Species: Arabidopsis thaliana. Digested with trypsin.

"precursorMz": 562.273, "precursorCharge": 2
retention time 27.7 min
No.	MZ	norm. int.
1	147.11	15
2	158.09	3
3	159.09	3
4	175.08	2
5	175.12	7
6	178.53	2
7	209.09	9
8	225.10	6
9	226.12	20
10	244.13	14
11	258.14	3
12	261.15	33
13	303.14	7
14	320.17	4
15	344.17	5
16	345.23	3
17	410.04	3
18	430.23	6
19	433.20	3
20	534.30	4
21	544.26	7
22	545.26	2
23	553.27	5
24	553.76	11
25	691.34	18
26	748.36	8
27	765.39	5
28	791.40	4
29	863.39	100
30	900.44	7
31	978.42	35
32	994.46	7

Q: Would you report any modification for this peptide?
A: Negative.

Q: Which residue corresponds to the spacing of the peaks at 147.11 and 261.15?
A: The difference is 114.04, which corresponds to asparagine (N), residue mass 114.04.

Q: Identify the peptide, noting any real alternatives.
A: YRELEGDNK, firm, 98%

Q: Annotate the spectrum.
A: 147.11 [y1], 244.13 [y2-NH3], 261.15 [y2], 303.14 [b2-NH3], 320.17 [b2], 433.20 [y4], 553.27 [prec-H2O 2+], 691.34 [b5], 748.36 [b6], 863.39 [b7]

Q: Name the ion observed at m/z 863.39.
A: m/z 863.39 = b7; the first 7 residues (YRELEGD), charge 1+.

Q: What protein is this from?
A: Nuclear transcription factor Y subunit B-1 (NFYB1, Q9SLG0), residues 108 to 116; the same sequence is also encoded elsewhere (other genes: 1).

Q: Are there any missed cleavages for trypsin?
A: 1, C-terminal to R2.